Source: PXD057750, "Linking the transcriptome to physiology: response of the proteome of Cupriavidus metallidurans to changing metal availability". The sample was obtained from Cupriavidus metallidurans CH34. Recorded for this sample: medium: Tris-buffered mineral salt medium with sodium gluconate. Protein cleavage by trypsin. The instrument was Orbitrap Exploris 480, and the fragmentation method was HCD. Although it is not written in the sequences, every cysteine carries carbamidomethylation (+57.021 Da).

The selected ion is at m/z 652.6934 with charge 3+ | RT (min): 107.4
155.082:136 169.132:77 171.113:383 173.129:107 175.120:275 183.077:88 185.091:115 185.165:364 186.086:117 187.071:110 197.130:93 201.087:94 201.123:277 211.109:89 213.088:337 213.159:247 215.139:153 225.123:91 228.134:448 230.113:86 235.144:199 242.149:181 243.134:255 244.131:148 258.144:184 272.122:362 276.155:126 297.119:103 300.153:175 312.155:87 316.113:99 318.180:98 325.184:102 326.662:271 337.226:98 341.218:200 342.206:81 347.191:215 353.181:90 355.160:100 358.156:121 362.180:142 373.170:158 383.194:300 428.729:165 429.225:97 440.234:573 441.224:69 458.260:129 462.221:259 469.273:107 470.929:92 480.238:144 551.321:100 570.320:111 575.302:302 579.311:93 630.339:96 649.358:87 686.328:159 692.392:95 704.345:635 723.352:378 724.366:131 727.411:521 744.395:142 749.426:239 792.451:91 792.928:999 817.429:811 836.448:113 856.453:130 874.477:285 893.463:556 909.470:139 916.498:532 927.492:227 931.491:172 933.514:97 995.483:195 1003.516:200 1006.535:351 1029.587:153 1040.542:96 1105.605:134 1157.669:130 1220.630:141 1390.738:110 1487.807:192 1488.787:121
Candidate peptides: {"VQLQTTQGAIVIELDAEK": 0.99}
Matched intensity: 31%; From protein: Peptidyl-prolyl cis-trans isomerase (ppiB, Q1LPF8); Organism: Cupriavidus metallidurans; Stretches of unproven order: V1-Q2, T6-G8, E17-K18
Peak labels: b(2)-NH3+ (211.11), b(2)+ (228.13), internal-GAI (242.15), y(2)-H2O+ (258.14), y(2)+ (276.16), internal-LDA (300.15), internal-DAE (316.11), b(3)+ (341.22), y(3)+ (347.19), y(4)+ (462.22), b(4)+ (469.27), b(5)+ (570.32), y(5)+ (575.30), y(6)-H2O+ (686.33), y(6)+ (704.35), y(14)++ (744.40), y(7)+ (817.43), b(8)+ (856.45), b(9)-H2O+ (909.47), y(8)+ (916.50), b(9)+ (927.49), y(9)+ (1029.59), y(14)+ (1487.81)
Likely co-fragmented peptide: DGVTPPGLDVLGIAPDHQR, charge 3, m/z 653.01; its peaks: y(1)+ (175.12), b(3)+ (272.12), b(4)+ (373.17), y(3)+ (440.23), y(6)+ (723.35), y(8)+ (893.46), y(9)+ (1006.54), y(10)+ (1105.61), y(11)+ (1220.63), y(13)+ (1390.74)